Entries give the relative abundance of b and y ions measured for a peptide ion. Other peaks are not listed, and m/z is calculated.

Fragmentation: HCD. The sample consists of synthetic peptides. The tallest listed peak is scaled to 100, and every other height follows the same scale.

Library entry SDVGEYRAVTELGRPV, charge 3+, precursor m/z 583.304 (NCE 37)
118.09	1	y1
186.12	1	y3++
203.07	32	b2
215.14	29	y2
271.18	1	y5++
302.13	3	b3
359.16	1	b4
371.24	1	y3
404.19	1	b7++
428.26	20	y4
439.70	1	b8++
488.20	1	b5
541.35	23	y5
549.32	3	y10++
630.86	43	y11++
670.39	9	y6
695.38	11	y12++
723.89	100	y13++
771.44	19	y7
773.42	33	y14++
807.36	2	b7
830.94	5	y15++
870.50	4	y8
878.40	4	b8
941.54	7	y9
977.47	2	b9
1078.52	1	b10
1207.56	1	b11

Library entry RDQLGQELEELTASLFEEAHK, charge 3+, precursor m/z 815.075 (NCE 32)
147.11	18	y1
284.17	57	y2
355.21	26	y3
414.20	35	b7++
470.75	21	b8++
513.28	23	b4
535.27	23	b9++
599.79	34	b10++
656.33	29	b11++
698.36	53	b6
706.85	20	b12++
760.36	74	y6
827.40	69	b7
940.48	42	b8
960.48	100	y8
1031.52	81	y9
1069.53	35	b9
1132.56	72	y10
1198.57	78	b10

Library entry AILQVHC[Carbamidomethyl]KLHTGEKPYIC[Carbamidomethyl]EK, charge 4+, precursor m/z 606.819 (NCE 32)
147.11	23	y1
185.13	37	b2
276.16	5	y2
298.21	7	b3
405.20	18	y6++
436.19	13	y3
454.56	5	y11+++
549.27	8	y4
612.80	15	y10++
633.98	36	y15+++
667.00	25	y16+++
681.33	9	y11++
709.69	17	y17+++
712.33	7	y5
747.38	100	y18+++
809.39	43	y6
881.93	17	y14++
938.50	6	b16++
950.46	15	y15++
1000.00	14	y16++
1123.55	7	y9